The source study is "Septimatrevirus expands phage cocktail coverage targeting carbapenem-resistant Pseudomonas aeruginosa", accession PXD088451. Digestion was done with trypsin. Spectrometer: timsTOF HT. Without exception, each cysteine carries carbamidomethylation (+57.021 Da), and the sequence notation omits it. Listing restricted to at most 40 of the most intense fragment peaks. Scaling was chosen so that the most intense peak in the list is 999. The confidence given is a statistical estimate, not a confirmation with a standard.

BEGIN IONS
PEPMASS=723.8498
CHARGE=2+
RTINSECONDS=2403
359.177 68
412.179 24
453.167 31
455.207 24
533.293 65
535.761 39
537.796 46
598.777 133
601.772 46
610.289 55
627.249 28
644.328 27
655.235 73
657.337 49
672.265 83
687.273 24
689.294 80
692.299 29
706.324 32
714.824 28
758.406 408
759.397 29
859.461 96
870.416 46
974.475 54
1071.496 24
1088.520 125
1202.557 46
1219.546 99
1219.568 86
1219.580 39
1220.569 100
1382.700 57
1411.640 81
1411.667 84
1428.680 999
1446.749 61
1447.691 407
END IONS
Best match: QVMNDTPQGELSK
Confidence in the match: 99%
Lower-ranked matches: none found
Theoretical neutral mass: 1445.6820 Da; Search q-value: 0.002; Measured neutral mass: 1445.685 Da; Order not shown by the fragments: Q1-V2, P7-Q8, G9-K13
Fragment assignments:
* 758.406 = y7
* 1088.520 = y10
* 1220.569 = y11 isotope
* 859.461 = y8
* 1219.568 = y11
* 672.265 = b6-NH3
* 689.294 = b6
* 359.177 = b3
* 533.293 = y5
* 610.289 = y11++
* 974.475 = y9
* 1202.557 = y11-NH3
* 601.772 = y11-NH3++
* 535.761 = y10-H2O++
* 644.328 = y6-NH3
* 455.207 = b4-H2O
* 1071.496 = y10-NH3